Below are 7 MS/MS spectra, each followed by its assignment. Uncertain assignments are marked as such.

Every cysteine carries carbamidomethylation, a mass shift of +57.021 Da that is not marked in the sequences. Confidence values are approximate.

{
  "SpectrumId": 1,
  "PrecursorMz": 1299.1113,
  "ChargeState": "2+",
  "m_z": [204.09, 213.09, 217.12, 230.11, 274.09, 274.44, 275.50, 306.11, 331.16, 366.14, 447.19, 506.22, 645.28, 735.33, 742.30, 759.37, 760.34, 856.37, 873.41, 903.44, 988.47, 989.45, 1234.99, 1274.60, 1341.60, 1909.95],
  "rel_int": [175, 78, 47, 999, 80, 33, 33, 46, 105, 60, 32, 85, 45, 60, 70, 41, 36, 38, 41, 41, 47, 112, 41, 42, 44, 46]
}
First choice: none found

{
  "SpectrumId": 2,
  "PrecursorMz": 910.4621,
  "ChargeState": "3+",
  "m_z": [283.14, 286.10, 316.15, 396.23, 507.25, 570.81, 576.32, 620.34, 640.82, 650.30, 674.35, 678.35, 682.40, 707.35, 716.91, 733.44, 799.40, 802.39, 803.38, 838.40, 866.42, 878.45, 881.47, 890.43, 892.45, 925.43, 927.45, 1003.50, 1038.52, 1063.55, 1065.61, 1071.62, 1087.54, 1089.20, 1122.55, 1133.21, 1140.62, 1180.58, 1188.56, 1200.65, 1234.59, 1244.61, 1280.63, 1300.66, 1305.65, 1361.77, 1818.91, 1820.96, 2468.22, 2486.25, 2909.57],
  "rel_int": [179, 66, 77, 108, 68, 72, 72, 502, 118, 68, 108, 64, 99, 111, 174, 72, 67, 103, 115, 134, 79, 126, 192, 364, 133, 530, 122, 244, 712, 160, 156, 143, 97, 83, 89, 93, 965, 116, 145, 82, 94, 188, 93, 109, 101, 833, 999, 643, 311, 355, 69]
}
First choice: VLACHGLDATLEVFTVLSEEEIQR
Assignment confidence: 0.90
Elemental formula: C119H193N31O40S
Calculated mass: 2728.3742 Da
Bonds covered: 7 of 23
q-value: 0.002
Fragment annotation:
| m/z | ion |
|---|---|
| 674.35 | y5 |
| 803.38 | y6 |
| 890.43 | y7 |
| 1003.50 | y8 |
| 866.42 | b8 |
| 1038.52 | b10 |
| 1280.63 | b12 |
| 640.82 | b12²⁺ |

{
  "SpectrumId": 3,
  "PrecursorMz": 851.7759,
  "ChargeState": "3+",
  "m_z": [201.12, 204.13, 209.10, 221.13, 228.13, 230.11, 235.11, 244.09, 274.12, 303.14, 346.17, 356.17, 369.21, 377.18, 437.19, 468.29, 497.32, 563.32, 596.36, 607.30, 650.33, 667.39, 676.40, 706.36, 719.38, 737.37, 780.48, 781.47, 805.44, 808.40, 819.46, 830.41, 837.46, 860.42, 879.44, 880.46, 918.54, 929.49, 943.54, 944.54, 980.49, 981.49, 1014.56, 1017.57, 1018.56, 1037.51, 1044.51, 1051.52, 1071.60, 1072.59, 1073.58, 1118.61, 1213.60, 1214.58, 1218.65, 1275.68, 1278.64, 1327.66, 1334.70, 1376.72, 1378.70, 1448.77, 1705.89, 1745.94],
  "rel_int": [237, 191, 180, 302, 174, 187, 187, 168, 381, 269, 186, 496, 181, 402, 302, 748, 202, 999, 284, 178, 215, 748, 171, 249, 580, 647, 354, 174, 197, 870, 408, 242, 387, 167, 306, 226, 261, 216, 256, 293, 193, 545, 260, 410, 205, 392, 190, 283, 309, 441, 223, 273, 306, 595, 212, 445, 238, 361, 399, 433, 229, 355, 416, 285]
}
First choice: none found

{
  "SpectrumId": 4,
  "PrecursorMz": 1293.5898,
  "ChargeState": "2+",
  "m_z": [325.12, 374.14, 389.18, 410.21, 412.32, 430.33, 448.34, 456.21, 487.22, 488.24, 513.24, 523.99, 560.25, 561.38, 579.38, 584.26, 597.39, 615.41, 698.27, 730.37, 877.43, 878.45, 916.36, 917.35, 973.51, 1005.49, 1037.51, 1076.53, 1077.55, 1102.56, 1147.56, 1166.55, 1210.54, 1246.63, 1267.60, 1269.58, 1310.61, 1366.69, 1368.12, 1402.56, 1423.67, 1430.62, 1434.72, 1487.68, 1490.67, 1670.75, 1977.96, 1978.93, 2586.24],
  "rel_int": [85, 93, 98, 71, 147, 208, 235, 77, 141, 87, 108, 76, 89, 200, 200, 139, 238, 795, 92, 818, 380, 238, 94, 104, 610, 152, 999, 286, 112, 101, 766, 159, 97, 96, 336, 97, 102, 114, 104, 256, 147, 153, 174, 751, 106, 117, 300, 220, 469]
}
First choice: unidentified

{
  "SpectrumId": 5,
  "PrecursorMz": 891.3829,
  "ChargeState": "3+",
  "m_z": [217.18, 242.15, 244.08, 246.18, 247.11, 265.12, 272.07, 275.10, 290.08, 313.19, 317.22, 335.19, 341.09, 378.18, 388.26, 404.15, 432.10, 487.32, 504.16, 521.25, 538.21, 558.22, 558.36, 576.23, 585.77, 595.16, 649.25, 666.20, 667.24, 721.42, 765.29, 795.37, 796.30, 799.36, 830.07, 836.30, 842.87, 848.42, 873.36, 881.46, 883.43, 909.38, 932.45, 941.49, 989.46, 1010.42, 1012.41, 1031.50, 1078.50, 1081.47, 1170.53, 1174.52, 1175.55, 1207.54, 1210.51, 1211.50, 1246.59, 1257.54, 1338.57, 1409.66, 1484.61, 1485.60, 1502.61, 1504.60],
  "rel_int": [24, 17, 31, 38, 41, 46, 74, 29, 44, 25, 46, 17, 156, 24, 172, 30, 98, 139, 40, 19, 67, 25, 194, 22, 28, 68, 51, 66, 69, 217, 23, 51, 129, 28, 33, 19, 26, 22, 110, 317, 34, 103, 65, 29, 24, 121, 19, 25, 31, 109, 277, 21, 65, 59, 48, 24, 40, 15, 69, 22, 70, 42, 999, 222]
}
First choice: KM[+15.9949]CAPAPANGETGNSEGWHEELDR
Assignment confidence: 0.40
Fragment annotation:
| m/z | ion |
|---|---|
| 521.25 | y8²⁺ |
| 1170.53 | y9 |
| 585.77 | y9²⁺ |
| 1484.61 | b15-H2O |

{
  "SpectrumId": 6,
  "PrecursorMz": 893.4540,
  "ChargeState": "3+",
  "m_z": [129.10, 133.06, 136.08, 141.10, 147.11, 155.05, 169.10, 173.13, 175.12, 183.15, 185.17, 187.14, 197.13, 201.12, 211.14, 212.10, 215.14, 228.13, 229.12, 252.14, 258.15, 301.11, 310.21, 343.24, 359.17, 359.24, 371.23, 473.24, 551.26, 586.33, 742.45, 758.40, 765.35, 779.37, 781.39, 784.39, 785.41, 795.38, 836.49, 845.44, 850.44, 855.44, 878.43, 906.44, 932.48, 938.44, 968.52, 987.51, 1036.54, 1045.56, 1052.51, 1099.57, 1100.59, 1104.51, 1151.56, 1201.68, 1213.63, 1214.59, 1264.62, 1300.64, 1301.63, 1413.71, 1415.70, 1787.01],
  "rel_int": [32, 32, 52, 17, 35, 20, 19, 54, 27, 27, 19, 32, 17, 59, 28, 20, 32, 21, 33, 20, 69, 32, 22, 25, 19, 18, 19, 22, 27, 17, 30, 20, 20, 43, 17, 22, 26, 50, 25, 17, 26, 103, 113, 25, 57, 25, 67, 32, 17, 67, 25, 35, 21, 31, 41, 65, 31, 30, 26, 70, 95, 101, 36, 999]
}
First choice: no reliable match

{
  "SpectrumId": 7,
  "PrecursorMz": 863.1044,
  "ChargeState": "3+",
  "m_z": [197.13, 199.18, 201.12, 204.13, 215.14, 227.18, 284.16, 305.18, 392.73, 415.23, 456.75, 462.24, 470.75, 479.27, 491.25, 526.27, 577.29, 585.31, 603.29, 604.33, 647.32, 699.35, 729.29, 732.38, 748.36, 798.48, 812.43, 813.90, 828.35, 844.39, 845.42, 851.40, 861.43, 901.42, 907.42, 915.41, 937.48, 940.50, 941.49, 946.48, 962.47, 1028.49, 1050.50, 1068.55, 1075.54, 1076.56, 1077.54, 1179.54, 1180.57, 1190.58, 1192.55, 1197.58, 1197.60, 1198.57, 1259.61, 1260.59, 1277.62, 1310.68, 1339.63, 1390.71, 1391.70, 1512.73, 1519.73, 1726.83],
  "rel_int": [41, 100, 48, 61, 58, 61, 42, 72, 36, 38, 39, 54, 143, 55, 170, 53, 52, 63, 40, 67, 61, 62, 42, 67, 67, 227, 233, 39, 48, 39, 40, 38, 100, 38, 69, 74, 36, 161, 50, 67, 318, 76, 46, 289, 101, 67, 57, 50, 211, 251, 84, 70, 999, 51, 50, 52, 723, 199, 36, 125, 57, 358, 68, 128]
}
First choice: HTKVQAFQQQIDELKSCIEER
Assignment confidence: 0.30
Fragment annotation:
| m/z | ion |
|---|---|
| 1391.70 | y11 |
| 1519.73 | y12 |
| 812.43 | b7 |
| 940.50 | b8 |
| 470.75 | b8²⁺ |
| 1068.55 | b9 |
| 941.49 | b16²⁺ |
| 1260.59 | y10-H2O |
| 462.24 | b8-NH3²⁺ |
| 526.27 | b9-NH3²⁺ |
| 1198.57 | b20-NH3²⁺ |

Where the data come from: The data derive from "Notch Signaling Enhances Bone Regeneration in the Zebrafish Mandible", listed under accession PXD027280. The sample derives from Danio rerio. Proteins were proteolysed with trypsin. Measurements were performed with Q Exactive HF as the instrument. Note that fragments of known charge are reported as if singly charged.